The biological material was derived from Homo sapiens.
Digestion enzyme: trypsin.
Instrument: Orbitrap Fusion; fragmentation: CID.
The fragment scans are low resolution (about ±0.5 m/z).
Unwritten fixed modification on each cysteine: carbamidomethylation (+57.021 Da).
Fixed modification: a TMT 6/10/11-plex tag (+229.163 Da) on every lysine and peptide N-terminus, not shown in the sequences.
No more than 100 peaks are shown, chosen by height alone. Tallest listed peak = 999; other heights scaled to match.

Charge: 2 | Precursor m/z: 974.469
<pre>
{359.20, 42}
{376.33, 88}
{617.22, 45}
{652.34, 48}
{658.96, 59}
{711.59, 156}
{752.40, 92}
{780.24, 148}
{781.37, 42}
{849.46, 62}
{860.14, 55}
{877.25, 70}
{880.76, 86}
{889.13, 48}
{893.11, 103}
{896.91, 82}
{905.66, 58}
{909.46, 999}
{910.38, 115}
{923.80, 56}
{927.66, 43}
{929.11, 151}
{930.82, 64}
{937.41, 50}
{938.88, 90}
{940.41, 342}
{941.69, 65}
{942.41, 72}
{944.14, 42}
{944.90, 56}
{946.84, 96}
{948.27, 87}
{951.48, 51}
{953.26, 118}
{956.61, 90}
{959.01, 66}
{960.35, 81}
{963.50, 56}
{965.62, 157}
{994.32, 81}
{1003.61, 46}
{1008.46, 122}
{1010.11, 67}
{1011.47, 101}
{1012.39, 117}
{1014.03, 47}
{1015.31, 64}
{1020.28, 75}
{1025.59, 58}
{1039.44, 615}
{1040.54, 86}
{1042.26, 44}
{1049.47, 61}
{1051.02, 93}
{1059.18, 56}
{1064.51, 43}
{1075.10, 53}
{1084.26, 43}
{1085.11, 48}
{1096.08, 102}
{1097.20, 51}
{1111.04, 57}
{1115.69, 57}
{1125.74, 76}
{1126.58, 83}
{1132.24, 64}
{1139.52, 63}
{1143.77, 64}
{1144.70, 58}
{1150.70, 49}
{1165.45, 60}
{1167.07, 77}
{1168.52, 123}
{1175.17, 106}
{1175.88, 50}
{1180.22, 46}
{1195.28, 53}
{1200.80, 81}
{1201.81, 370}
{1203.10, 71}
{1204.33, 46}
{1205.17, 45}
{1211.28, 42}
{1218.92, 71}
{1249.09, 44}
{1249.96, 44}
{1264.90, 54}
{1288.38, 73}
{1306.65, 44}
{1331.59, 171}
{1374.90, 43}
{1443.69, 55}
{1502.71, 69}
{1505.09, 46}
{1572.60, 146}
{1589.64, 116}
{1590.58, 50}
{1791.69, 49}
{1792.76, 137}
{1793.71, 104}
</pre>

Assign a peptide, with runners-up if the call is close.
ESGNYCVPCFEK (0.99)

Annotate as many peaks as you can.
y1	376.33
b4	617.22
y3	652.34
b5	780.24
b5 13C	781.37
y5	909.46
y5 13C	910.38
b6	940.41
parent-H2O^2	965.62
y6	1008.46
a7	1011.47
b7	1039.44
b7 13C	1040.54
y7	1168.52
y8	1331.59
b10	1443.69
y10	1502.71
b11	1572.60
y11	1589.64
y11 13C	1590.58

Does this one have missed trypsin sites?
Missed cleavages: none.